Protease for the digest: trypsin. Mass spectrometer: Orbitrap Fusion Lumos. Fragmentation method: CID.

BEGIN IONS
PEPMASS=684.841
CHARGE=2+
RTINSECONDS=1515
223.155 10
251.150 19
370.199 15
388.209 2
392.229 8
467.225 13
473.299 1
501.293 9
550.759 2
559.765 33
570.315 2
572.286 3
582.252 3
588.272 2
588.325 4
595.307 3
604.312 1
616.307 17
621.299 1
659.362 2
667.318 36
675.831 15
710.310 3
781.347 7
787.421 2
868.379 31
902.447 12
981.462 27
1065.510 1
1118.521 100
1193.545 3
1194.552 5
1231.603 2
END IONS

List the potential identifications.
HIHLSAQDYER
Confidence in the match: highly likely
Alternative assignments: -

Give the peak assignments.
a2	223.155
b2	251.150
b3-H2O	370.199
b3	388.209
y3	467.225
a4	473.299
b4	501.293
y9-H2O++	550.759
y9++	559.765
b5-H2O	570.315
y4	582.252
b5	588.325
y10++	616.307
b6	659.362
precursor-H2O++	675.831
y5	710.310
y6	781.347
b7	787.421
y7	868.379
b8	902.447
y8	981.462
b9	1065.510
y9	1118.521
b10	1194.552
y10	1231.603

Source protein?
Phosphate propanoyltransferase (pduL, Q9XDN5, Salmonella typhimurium), residues 30 to 40 (not unique: other genes encoding it, 18).